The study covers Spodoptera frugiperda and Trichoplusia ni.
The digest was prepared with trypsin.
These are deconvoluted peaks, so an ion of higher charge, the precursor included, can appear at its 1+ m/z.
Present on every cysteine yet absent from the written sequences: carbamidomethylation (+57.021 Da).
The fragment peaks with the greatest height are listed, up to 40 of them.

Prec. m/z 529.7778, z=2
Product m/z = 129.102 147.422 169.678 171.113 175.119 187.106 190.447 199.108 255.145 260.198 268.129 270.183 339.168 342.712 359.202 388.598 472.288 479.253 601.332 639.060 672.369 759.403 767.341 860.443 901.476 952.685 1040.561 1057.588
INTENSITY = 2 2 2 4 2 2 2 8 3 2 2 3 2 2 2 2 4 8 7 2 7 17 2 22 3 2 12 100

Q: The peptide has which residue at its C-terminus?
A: Arginine, i.e. R.

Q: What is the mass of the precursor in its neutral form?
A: Subtract 1.00728 from the m/z and multiply the result by 2: 1057.541 Da.

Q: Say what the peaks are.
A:
175.12: y1+
359.20: y3+
472.29: y4+
601.33: y5+
672.37: y6+
759.40: y7+
860.44: y8+
479.25: y9++
199.11: b2+
255.15: y2-NH3+
171.11: a2+

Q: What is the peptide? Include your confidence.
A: TPTSAELSPR [99%]

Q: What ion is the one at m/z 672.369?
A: m/z: 672.369 | Ion: y6+ | Description: the last 6 residues (AELSPR), charge 1+

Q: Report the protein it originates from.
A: Kinase D-interacting substrate of 220 kDa B isoform X1 (LOC113506311, A0A7E5WVV6, Trichoplusia ni), residues 1732 to 1741.